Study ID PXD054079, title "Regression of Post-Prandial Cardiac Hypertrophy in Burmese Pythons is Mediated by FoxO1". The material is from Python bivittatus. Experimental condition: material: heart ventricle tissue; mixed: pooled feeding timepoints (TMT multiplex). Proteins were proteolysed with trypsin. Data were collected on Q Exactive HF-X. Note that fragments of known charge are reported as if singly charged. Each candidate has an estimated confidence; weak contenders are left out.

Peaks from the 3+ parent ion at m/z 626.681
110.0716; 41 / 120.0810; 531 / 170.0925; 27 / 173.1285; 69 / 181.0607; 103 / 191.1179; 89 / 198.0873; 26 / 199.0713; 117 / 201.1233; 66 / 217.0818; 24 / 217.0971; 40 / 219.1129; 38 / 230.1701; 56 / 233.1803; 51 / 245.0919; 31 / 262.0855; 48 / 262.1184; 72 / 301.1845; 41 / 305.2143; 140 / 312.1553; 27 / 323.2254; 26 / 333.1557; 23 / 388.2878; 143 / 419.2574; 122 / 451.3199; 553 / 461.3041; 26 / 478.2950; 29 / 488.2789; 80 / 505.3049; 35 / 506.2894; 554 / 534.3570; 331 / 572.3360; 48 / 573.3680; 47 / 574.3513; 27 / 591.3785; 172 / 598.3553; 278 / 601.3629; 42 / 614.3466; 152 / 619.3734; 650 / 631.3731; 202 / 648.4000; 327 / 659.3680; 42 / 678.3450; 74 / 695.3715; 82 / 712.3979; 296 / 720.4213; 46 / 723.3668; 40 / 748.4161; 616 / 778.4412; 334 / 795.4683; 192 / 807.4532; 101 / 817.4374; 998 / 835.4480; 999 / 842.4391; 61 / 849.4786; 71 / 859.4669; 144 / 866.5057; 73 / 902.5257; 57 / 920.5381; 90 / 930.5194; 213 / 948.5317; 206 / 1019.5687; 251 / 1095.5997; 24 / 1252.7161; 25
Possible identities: {"(+304.21)-NSLESLAFNM(+15.99)K(+304.21)": 0.99}
Calculated mass: 1877.0214 Da
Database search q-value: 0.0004
Species: Python bivittatus
Peaks accounted for:
120.0810,F immonium
173.1285,internal SL-CO
191.1179,internal AF-CO
199.0713,internal ES-H2O
201.1233,internal SL
217.0818,internal ES
219.1129,internal AF
262.0855,internal NM(+15.99)
262.1184,internal FN
305.2143,intact tag
333.1557,internal AFN
419.2574,b1
451.3199,y1
478.2950,a2
488.2789,b2-H2O
506.2894,b2
534.3570,y2-CH4SO
591.3785,a3
598.3553,y2
601.3629,b3-H2O
619.3734,b3
648.4000,y3-CH4SO
695.3715,y3-NH3
712.3979,y3
720.4213,a4
748.4161,b4
795.4683,y4-CH4SO
807.4532,a5
817.4374,b5-H2O
835.4480,b5
842.4391,y4-NH3
859.4669,y4
866.5057,y5-CH4SO
920.5381,a6
948.5317,b6
1019.5687,b7